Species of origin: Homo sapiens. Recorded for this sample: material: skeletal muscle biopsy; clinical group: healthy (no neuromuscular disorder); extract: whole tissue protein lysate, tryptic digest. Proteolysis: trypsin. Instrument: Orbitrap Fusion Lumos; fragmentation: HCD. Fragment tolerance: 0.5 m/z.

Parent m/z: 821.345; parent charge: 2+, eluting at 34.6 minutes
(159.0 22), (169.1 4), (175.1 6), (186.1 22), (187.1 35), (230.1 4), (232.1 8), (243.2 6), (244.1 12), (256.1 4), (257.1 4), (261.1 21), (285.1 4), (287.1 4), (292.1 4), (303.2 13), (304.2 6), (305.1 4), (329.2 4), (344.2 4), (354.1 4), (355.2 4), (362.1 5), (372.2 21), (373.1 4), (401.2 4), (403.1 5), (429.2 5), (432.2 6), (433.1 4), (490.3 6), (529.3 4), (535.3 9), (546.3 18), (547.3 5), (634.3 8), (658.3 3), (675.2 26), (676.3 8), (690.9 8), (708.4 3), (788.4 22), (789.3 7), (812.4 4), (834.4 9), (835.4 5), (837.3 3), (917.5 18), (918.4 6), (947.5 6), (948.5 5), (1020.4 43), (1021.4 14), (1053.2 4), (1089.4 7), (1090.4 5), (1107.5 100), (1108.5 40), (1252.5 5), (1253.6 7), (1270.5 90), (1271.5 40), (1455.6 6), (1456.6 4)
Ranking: {"DAGQYSCEIENEAGR": 0.99}
Modifications: none | Matched intensity: 81% | Bonds covered: 13 of 14 | From protein: Titin (TTN, Q8WZ42) | Position in protein: 6979-6993 | Precursor neutral mass: 1640.675 Da | Order not shown by the fragments: D1-A2
Peak annotations: 159.0 (a2), 169.1 (b2-18), 175.1 (y1), 187.1 (b2), 232.1 (y2), 244.1 (b3), 285.1 (y3-18), 303.2 (y3), 344.2 (a4), 354.1 (b4-18), 355.2 (b4-17), 372.2 (b4), 373.1 (b4+i), 432.2 (y4), 529.3 (y5-17), 535.3 (b5), 546.3 (y5), 547.3 (y5+i), 658.3 (y6-17), 675.2 (y6), 676.3 (y6+i), 690.9 (y12-18^2), 708.4 (b7-17), 788.4 (y7), 789.3 (y7+i), 812.4 (prec-18^2), 837.3 (b8-17), 917.5 (y8), 918.4 (y8+i), 1020.4 (y9), 1021.4 (y9+i), 1089.4 (y10-18), 1107.5 (y10), 1108.5 (y10+i), 1252.5 (y11-18), 1253.6 (y11-17), 1270.5 (y11), 1271.5 (y11+i), 1455.6 (y13), 1456.6 (y13+i)